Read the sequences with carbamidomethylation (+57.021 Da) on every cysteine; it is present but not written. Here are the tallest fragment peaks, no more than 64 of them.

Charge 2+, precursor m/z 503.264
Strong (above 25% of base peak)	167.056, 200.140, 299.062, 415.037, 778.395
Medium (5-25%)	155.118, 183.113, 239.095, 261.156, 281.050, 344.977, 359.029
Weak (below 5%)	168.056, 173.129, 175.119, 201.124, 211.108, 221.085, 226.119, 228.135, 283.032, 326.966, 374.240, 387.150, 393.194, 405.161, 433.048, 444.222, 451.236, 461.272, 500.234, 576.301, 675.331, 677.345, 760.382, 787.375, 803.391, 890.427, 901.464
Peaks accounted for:
261.156 → y2
374.240 → y3
461.272 → y4
576.301 → y5
677.345 → y6
778.395 → y7
228.135 → b2
760.382 → y7-H2O
211.108 → b2-NH3
200.140 → a2
405.161 → TTDS internal
Peptide: NITTDSINK
Certainty: 99%
Calculated monoisotopic mass: 1004.5138 Da; Matched intensity: 24%; Bond coverage: 6 of 8; Order not fixed by the main ion series: N1-I2, N8-K9

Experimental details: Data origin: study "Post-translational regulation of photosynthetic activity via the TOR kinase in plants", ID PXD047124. Organism of origin: Nicotiana benthamiana. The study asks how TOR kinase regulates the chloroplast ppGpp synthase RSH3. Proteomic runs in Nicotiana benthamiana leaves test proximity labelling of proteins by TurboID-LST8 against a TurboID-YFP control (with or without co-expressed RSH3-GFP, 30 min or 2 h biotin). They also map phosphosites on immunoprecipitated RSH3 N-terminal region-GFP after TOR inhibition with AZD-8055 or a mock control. The protease here was trypsin. Instrument and fragmentation method: Q Exactive, HCD.